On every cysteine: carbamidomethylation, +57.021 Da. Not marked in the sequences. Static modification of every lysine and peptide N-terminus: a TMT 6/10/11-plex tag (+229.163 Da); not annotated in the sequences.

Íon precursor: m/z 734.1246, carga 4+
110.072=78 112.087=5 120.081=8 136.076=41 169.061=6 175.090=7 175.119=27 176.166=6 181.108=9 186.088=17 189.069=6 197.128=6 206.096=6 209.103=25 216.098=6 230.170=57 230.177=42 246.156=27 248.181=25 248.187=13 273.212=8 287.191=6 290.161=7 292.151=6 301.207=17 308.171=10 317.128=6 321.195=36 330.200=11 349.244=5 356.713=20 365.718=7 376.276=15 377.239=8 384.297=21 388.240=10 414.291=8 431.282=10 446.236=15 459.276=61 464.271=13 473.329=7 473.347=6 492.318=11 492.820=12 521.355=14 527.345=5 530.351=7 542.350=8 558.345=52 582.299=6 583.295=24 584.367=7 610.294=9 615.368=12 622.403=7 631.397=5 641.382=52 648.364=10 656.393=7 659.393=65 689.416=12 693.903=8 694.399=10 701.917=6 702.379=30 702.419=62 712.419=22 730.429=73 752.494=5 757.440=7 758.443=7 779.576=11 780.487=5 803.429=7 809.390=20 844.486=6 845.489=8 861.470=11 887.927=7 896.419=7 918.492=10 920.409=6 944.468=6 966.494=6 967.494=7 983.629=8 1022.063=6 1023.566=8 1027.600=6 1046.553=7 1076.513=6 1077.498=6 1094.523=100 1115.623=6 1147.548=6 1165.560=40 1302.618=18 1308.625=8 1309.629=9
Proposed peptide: ASAVTAMGQLSSQGLHAPTSPEHAEAR, confident
Modified residues: only the fixed ones
Monoisotopic mass: 2932.4664 Da
Precursor error: +1.0 ppm
Matched intensity: 58%
Bonds covered: 19 of 26
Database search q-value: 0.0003
Protein match: Integrator complex assembly factor BRAT1 (BRAT1, Q6PJG6)
Taxon: Homo sapiens
Measured neutral mass: 2932.469 Da
Order not shown by the fragments: S11-L15, P18-T19, P21-E22, A24-E25
Annotated peaks: 175.119 [y1], 246.156 [y2], 446.236 [y4], 583.295 [y5], 292.151 [y5(2+)], 809.390 [y7], 896.419 [y8], 1094.523 [y10], 1165.560 [y11], 1302.618 [y12], 887.927 [y17(2+)], 944.468 [y18(2+)], 301.207 [b1], 388.240 [b2], 459.276 [b3], 558.345 [b4], 659.393 [b5], 730.429 [b6], 861.470 [b7], 918.492 [b8], 1046.553 [b9], 1076.513 [y10-H2O], 1077.498 [y10-NH3], 1147.548 [y11-H2O], 1308.625 [y26-NH3(2+)], 641.382 [b5-H2O], 712.419 [b6-H2O], 273.212 [a1], 431.282 [a3], 530.351 [a4], 631.397 [a5], 181.108 [internal-HA-CO], 186.088 [internal-GQ], 189.069 [internal-MG], 209.103 [internal-HA], 216.098 [internal-SQ], 308.171 [internal-GLH], 317.128 [internal-MGQ], 110.072 [imm. H], 112.087 [imm. R-NH3], 230.170 [whole tag]

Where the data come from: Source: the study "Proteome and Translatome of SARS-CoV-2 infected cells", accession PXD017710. Sampled organism(s): Homo sapiens. Conditions of this sample: run type: fraction series; material: cells; fraction: 8. Protein cleavage by trypsin. Setup: Q Exactive HF, HCD.